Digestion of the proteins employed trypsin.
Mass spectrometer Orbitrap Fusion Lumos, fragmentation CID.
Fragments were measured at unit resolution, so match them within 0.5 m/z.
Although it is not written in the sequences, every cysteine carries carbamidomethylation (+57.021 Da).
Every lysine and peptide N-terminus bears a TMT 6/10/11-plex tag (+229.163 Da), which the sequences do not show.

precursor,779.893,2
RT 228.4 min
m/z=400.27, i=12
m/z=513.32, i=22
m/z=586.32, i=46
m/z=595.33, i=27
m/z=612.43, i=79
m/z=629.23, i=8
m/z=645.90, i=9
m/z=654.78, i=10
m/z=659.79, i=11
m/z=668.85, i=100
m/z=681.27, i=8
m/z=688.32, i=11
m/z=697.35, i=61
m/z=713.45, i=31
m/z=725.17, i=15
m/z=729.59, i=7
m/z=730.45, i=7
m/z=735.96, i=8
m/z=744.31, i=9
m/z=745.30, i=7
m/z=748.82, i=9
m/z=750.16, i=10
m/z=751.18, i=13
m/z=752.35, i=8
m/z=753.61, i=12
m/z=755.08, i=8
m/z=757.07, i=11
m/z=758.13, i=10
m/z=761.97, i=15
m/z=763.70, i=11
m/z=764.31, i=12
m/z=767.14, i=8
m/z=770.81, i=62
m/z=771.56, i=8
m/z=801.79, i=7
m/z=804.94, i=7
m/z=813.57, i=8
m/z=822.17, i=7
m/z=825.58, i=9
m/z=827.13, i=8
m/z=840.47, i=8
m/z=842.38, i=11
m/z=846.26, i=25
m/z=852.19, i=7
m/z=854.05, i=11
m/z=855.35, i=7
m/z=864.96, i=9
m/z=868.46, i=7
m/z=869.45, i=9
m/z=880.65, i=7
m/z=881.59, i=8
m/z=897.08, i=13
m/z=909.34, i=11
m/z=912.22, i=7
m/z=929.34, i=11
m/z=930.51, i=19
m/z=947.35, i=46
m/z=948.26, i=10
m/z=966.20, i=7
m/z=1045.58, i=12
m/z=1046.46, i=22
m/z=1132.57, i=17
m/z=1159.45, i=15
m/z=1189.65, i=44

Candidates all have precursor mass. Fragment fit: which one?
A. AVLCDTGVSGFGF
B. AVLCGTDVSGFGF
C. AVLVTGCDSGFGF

C
Count the b and y ions that match: 8 for A, 8 for B and 14 for C.

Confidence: firm, 99%
Assigned peaks:
- 612.43: b4
- 770.81: prec-H2O++
- 947.35: y9
- 1189.65: b10
- 713.45: b5
- 846.26: y8
- 513.32: b3
- 1046.46: y10
- 930.51: b7
- 1132.57: b9
- 1159.45: y11
- 1045.58: b8
- 400.27: b2
- 929.34: y9-H2O
- 948.26: y9 isotope
- 629.23: y6